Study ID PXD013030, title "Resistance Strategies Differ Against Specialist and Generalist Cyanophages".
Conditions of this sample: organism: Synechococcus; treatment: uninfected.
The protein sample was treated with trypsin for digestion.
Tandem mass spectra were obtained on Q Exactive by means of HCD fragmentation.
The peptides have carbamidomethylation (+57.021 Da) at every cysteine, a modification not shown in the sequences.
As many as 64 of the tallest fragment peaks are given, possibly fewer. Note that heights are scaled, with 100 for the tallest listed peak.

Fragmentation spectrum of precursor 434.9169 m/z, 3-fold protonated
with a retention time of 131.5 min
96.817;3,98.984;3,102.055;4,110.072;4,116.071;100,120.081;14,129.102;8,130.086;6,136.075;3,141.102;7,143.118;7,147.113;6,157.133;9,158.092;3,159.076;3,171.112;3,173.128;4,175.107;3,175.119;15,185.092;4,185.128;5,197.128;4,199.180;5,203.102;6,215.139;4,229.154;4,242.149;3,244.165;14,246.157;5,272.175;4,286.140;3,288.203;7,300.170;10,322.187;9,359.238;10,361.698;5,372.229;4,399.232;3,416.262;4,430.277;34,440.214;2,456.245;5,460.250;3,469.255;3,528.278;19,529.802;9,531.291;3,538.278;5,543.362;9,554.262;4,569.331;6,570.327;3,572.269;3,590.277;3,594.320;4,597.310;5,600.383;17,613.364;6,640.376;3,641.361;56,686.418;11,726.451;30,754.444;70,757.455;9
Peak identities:
175.119: y1
246.157: y2
359.238: y3
430.277: y4
543.362: y5
600.383: y6
203.102: b2
590.277: b6
158.092: y1-NH3
185.092: b2-H2O
286.140: b3-H2O
572.269: b6-H2O
175.107: a2
Matches:
1. TTTTANLGIALAR	99%
PTMs: none | Calculated mass: 1301.7303 Da | Error: -1.1 ppm | Explained intensity: 18% | Bond coverage: 8 of 12 | Neutral mass: 1301.729 Da | Residues whose order the peaks leave open: T3-N6